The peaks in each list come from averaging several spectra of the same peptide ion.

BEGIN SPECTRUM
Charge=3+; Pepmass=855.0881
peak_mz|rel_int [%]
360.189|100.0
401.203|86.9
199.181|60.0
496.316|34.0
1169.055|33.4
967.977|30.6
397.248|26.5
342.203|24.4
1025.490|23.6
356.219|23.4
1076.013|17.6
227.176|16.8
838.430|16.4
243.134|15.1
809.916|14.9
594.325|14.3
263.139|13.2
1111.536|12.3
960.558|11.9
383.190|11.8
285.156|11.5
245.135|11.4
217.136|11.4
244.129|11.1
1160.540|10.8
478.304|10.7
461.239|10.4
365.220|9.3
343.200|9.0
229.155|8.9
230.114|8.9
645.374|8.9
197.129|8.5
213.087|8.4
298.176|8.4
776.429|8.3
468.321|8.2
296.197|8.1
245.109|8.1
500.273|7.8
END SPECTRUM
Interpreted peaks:
199.181	a2
227.176	b2
229.155	y2-17
342.203	b3
343.200	y3-17
401.203	int. IDAT
645.374	y5
809.916	y13(2+)
967.977	y16(2+)
1025.490	y17(2+)
1076.013	y18(2+)
1111.536	y19(2+)
1160.540	y20-17(2+)
1169.055	y20(2+)
Candidate: IIDATN[+0.9840]GQMPEDRESLFWVNVK
Conf.: 0.90
Theoretical neutral mass: 2562.2424 Da

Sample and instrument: Sample: Escherichia coli. Ions fragmented via HCD.